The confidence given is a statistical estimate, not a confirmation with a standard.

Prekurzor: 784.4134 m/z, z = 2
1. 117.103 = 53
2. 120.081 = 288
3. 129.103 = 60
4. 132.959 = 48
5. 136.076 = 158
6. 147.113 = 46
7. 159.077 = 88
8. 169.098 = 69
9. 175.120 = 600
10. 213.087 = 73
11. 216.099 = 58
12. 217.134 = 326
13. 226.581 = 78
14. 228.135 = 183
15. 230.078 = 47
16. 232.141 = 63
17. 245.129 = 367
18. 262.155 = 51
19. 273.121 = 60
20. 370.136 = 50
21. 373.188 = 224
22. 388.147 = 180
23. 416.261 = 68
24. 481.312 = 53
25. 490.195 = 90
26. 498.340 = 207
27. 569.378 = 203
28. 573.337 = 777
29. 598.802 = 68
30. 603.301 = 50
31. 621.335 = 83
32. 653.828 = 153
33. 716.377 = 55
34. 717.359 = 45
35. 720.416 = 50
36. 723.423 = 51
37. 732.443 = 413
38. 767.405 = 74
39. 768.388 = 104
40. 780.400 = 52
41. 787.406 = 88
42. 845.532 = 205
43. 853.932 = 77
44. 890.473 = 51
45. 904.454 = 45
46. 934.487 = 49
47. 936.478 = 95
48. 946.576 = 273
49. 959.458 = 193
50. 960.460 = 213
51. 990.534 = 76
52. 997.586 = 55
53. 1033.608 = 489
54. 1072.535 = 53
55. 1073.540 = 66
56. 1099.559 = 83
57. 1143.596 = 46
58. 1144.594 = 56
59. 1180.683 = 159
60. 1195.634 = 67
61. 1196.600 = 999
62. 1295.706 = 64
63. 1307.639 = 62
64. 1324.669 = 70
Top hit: TGNDFSTLYAPLIR
Probability: 0.99
Not ruled out: none found
Modifications: none
Formula: C71H110N18O22
Precursor error: +5.1 ppm
Bond coverage: 10 of 13
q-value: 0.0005
Peptide ends: one end was not made by the enzyme
Labelled peaks:
m/z 175.120: y1
m/z 1033.608: y9
m/z 732.443: y6
m/z 120.081: imm F
m/z 946.576: y8
m/z 498.340: y4
m/z 845.532: y7
m/z 569.378: y5
m/z 388.147: b4
m/z 1180.683: y10
m/z 136.076: imm Y
m/z 159.077: b2
m/z 169.098: internal-AP
m/z 1295.706: y11
m/z 273.121: b3
m/z 481.312: y4-NH3
m/z 370.136: b4-H2O
m/z 230.078: internal-ND

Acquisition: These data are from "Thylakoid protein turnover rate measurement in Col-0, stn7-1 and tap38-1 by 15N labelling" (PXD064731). The sample derives from Arabidopsis thaliana. Experimental condition: strain: Col-0; genotype: wild type; treatment: 15N metabolic labelling. The protease used was trypsin. Recorded with HCD fragmentation (instrument: Orbitrap Exploris 240).